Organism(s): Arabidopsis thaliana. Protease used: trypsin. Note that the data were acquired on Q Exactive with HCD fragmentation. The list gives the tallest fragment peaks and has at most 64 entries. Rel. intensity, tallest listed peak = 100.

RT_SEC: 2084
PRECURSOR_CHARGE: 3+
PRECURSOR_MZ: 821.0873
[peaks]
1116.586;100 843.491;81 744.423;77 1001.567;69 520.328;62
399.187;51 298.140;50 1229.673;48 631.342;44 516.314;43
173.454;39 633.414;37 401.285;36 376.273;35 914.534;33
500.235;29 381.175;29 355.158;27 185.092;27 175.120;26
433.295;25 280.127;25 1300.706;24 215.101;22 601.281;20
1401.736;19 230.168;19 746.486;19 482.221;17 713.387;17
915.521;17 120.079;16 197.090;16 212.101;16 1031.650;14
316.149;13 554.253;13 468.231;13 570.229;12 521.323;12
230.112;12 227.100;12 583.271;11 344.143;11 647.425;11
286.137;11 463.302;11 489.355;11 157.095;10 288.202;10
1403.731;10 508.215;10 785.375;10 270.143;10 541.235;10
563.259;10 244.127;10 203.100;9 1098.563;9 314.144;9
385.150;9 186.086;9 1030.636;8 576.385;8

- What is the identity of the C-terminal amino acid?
  Arginine (R)

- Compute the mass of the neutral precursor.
  2460.240 Da, calculated as (m/z − 1.00728) × 3.

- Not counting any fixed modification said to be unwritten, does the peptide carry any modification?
  Yes, the peptide has acetylation on the N-terminus.

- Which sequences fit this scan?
  (ac)-ATTTTTQGQQTAIDSAVLDDIIR
Estimated confidence: 99%

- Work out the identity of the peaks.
  175.120 -> y(1) +R, 288.202 -> y(2) +I, 401.285 -> y(3) +I, 516.314 -> y(4) +D, 631.342 -> y(5) +D, 744.423 -> y(6) +L, 843.491 -> y(7) +V, 914.534 -> y(8) +A, 1001.567 -> y(9) +S, 1116.586 -> y(10) +D, 1229.673 -> y(11) +I, 1300.706 -> y(12) +A, 215.101 -> b(2) +(ac)-AT, 316.149 -> b(3) +T, 1098.563 -> y(10)-H2O, 197.090 -> b(2)-H2O, 298.140 -> b(3)-H2O, 399.187 -> b(4)-H2O, 500.235 -> b(5)-H2O, 601.281 -> b(6)-H2O, 185.092 -> internal TT-H2O, 186.086 -> internal QG, 203.100 -> internal TT, 212.101 -> internal TQ-H2O, 230.112 -> internal TQ, 314.144 -> internal QGQ, 344.143 -> internal LDD